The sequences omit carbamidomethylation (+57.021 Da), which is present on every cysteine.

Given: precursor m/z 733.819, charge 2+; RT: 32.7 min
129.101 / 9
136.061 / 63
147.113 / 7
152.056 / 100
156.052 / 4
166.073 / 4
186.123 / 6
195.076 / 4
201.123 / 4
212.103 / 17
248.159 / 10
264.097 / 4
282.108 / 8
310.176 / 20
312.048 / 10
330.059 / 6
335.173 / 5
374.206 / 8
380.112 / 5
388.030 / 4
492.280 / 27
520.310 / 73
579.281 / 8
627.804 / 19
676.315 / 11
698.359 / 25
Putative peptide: NPSDSAVHS[Phospho]PFTK
Conf.: fairly high, 95%
Chemical formula: C60H92N17O24P | Monoisotopic mass: 1465.6239 Da | Bond coverage: 4 of 12 | Protein match: Ubiquitin-associated protein 2-like (UBAP2L, Q14157) | Residues: 408-420 | Organism: Homo sapiens
Interpreted peaks: 492.28 is y4+; 698.36 is y6-H3PO4+; 627.80 is y12-H3PO4++; 212.10 is b2+; 248.16 is y2+; 129.10 is y1-H2O+; 282.11 is b3-NH3+; 579.28 is y11-H3PO4++; 147.11 is y1+; 195.08 is b2-NH3+

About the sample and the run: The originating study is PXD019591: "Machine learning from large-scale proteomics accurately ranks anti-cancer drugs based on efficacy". Taxonomy: Homo sapiens. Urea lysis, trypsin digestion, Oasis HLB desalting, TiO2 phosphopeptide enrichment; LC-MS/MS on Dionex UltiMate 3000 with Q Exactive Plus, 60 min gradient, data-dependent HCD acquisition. Experimental condition: material: cancer cell line. Digest: trypsin. The mass spectrometer used for acquisition was Q Exactive Plus.